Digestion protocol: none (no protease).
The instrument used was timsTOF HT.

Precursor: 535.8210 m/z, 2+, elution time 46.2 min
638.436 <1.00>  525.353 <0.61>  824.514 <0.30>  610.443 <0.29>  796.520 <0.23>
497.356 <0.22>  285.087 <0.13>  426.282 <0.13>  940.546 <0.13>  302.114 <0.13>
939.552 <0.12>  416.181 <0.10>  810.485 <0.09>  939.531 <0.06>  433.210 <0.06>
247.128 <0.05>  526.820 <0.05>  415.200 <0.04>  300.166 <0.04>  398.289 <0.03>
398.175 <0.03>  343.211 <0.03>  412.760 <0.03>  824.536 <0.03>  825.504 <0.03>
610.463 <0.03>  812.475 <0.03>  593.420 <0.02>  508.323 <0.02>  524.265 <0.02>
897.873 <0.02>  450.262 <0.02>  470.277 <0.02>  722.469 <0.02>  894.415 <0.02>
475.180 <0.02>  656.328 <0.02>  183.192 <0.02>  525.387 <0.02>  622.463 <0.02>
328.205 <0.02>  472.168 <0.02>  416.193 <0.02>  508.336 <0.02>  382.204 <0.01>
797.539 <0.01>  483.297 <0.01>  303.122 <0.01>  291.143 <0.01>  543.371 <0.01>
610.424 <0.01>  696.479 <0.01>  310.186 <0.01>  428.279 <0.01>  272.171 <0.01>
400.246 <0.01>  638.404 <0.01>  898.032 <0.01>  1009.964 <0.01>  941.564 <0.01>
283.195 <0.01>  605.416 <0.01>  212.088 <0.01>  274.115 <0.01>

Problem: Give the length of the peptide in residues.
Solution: Residues: 9.

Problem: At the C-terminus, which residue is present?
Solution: The residue is leucine or isoleucine (L/I).

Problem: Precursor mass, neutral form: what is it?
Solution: 1069.627 Da, i.e. (m/z − 1.00728) × 2.

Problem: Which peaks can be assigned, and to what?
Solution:
mz,ion
247.128,y2
433.210,y3
426.282,b4
525.353,b5
638.436,b6
824.514,b7
412.760,b7²⁺
939.531,b8
470.277,b8²⁺
415.200,y3-H2O
310.186,b3-NH3
508.323,b5-NH3
398.289,a4
497.356,a5
610.443,a6
796.520,a7
526.820,precursor-H2O²⁺
302.114,WD internal

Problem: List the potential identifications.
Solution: RGLVVIWDL (0.99)